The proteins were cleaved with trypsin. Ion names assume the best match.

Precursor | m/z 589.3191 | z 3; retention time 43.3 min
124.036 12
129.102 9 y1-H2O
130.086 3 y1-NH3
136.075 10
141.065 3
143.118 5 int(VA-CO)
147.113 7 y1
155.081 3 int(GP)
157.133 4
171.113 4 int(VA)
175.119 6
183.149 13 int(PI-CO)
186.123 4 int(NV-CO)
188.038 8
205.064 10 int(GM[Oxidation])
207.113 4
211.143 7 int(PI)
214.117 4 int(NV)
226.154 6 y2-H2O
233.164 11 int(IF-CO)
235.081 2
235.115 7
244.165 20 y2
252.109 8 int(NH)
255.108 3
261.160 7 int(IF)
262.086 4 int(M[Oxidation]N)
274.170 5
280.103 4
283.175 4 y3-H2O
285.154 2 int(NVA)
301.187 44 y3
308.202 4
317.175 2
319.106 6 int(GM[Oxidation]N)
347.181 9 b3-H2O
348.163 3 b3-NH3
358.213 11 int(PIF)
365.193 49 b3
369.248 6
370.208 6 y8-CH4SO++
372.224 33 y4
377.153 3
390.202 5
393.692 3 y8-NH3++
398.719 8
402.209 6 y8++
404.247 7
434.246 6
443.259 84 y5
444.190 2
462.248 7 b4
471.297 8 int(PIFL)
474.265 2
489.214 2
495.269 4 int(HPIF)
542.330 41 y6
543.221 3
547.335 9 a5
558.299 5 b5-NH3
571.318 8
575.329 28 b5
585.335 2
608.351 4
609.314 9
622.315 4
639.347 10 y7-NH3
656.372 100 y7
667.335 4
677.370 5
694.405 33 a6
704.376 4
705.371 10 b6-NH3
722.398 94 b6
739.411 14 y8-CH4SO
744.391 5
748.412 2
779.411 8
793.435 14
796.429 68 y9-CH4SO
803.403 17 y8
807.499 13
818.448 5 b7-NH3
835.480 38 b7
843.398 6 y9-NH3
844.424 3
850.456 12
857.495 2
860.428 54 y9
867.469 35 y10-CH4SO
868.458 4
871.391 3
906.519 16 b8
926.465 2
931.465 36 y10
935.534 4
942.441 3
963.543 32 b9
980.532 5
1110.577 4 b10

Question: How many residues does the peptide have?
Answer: Residues: 17.

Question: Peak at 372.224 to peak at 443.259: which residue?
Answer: Observed 71.035, residue mass 71.037, matched to alanine (A).

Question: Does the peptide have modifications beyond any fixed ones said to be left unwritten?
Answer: Modified: yes (oxidation on M10).

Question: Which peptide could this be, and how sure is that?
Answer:
1. INHPIFLAGM[Oxidation]NVAAGPK: 0.99

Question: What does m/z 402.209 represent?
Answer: Ion: y8++. m/z: 402.209. Corresponds to the last 8 residues (MNVAAGPK), charge 2+.